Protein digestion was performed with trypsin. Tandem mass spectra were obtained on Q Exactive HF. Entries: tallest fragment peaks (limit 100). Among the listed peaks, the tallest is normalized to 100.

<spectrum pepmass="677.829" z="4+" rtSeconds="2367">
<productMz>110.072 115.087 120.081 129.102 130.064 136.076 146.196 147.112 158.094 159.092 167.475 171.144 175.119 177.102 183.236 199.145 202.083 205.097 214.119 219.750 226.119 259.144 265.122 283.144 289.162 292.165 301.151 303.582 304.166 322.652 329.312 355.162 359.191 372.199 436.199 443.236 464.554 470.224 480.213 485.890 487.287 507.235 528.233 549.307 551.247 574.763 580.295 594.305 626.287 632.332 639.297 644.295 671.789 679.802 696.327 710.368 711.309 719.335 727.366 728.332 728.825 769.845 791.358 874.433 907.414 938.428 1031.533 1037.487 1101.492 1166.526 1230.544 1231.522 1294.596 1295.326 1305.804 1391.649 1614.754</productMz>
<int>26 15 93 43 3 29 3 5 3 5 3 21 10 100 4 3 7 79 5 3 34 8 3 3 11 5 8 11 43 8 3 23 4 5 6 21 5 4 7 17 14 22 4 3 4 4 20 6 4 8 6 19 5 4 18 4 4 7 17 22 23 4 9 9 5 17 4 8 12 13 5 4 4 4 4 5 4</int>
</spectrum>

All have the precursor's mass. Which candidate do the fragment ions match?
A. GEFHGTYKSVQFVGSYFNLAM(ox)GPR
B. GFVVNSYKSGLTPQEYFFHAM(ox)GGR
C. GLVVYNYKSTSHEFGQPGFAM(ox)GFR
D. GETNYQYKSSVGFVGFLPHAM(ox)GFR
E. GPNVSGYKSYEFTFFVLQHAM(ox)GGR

The answer is B.

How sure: near certain, 99%
Assigned peaks:
110.072 → Imm-H
120.081 → Imm-F
136.076 → Imm-Y
158.094 → y1-NH3
175.119 → y1
177.102 → a2
199.145 → internal VV
202.083 → internal NS
205.097 → b2
214.119 → internal VN
226.119 → internal PQ
289.162 → y3
292.165 → internal YK
301.151 → internal VNS
304.166 → b3
322.652 → y6²⁺
355.162 → internal PQE
359.191 → internal SGLT
372.199 → y4-CH4SO
436.199 → y4
443.236 → y5-CH4SO
485.890 → y12³⁺
507.235 → y5
551.247 → y9²⁺
580.295 → y6-CH4SO
644.295 → y6
679.802 → y11²⁺
696.327 → y12-CH4SO²⁺
727.366 → y7-CH4SO
728.332 → y12²⁺
769.845 → y13-H2O²⁺
791.358 → y7
874.433 → y8-CH4SO
907.414 → y16²⁺
938.428 → y8
1101.492 → y9
1230.544 → y10
1294.596 → y11-CH4SO
1391.649 → y12-CH4SO